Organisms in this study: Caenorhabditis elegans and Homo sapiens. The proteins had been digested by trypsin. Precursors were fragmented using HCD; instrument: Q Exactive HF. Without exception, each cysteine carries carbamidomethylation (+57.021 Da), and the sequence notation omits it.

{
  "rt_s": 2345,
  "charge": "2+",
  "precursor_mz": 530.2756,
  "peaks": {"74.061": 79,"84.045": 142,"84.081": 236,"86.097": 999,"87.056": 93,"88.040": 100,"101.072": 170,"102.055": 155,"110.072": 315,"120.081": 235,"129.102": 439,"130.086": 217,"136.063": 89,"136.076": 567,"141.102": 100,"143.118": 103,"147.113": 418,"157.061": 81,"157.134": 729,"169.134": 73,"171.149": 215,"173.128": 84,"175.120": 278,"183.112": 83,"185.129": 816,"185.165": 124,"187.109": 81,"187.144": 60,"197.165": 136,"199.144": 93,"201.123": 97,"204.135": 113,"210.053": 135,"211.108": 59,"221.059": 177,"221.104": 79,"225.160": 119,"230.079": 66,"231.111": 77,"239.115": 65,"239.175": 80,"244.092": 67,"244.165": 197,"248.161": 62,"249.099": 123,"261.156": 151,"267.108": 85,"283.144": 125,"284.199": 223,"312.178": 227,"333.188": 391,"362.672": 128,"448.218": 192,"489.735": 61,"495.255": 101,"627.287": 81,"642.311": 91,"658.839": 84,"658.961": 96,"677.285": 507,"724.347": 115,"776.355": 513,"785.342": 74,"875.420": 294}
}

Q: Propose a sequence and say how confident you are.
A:
1. ALVVNDDGTR (confidence 0.99)

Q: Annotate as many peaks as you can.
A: y1 175.120; y3 333.188; y4 448.218; y6 677.285; y7 776.355; y8 875.420; b2 185.129; b3 284.199; a2 157.134; imm T 74.061; imm L/I 86.097; imm N 87.056; imm D 88.040

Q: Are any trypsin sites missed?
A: Missed cleavages: none.

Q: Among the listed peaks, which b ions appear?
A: b2 and b3.